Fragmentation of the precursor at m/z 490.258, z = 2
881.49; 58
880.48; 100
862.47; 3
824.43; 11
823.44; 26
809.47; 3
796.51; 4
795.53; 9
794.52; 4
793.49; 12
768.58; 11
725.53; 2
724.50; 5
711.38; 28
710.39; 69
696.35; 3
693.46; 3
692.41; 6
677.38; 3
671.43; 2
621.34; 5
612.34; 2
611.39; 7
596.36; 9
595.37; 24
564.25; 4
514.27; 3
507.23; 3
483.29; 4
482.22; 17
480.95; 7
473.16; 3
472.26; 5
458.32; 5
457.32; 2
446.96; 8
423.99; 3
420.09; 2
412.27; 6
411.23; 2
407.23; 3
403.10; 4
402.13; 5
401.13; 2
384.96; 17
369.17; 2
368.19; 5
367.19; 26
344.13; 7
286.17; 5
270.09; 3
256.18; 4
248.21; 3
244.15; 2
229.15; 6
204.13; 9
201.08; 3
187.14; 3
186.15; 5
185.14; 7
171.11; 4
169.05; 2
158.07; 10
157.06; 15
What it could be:
1. VGIDLDYGK (99%)
Elemental formula: C44H70N10O15
Theoretical neutral mass: 978.5022 Da
Matched intensity: 65%
Bond coverage: 7 of 8
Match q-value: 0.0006
Precursor neutral mass: 978.501 Da
What each peak is:
881.49; 58 [y_8 13C]
880.48; 100 [y_8]
862.47; 3 [y_8-18]
824.43; 11 [y_7 13C]
823.44; 26 [y_7]
809.47; 3 [?]
796.51; 4 [?]
795.53; 9 [?]
794.52; 4 [?]
793.49; 12 [?]
768.58; 11 [?]
725.53; 2 [?]
724.50; 5 [?]
711.38; 28 [y_6 13C]
710.39; 69 [y_6]
696.35; 3 [?]
693.46; 3 [y_6-18 13C]
692.41; 6 [y_6-18]
677.38; 3 [?]
671.43; 2 [?]
621.34; 5 [?]
612.34; 2 [?]
611.39; 7 [?]
596.36; 9 [y_5 13C]
595.37; 24 [y_5]
564.25; 4 [?]
514.27; 3 [?]
507.23; 3 [?]
483.29; 4 [y_4 13C]
482.22; 17 [y_4]
480.95; 7 [?]
473.16; 3 [?]
472.26; 5 [?]
458.32; 5 [?]
457.32; 2 [?]
446.96; 8 [?]
423.99; 3 [?]
420.09; 2 [?]
412.27; 6 [?]
411.23; 2 [?]
407.23; 3 [?]
403.10; 4 [?]
402.13; 5 [?]
401.13; 2 [?]
384.96; 17 [?]
369.17; 2 [?]
368.19; 5 [y_3 13C]
367.19; 26 [y_3]
344.13; 7 [?]
286.17; 5 [?]
270.09; 3 [b_3]
256.18; 4 [?]
248.21; 3 [?]
244.15; 2 [?]
229.15; 6 [?]
204.13; 9 [y_2]
201.08; 3 [?]
187.14; 3 [?]
186.15; 5 [?]
185.14; 7 [?]
171.11; 4 [?]
169.05; 2 [?]
158.07; 10 [?]
157.06; 15 [b_2]

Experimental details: Experimental condition: organism: enrichment culture (Acetobacterium wieringae and Comamonas sp.); material: cells; medium: H2/bicarbonate minimal medium; treatment: isoprene; time: 10 days. The proteins underwent trypsin digestion. Precursors were fragmented using HCD; instrument: Orbitrap Fusion Lumos. Fragment m/z values are accurate only to about 0.5.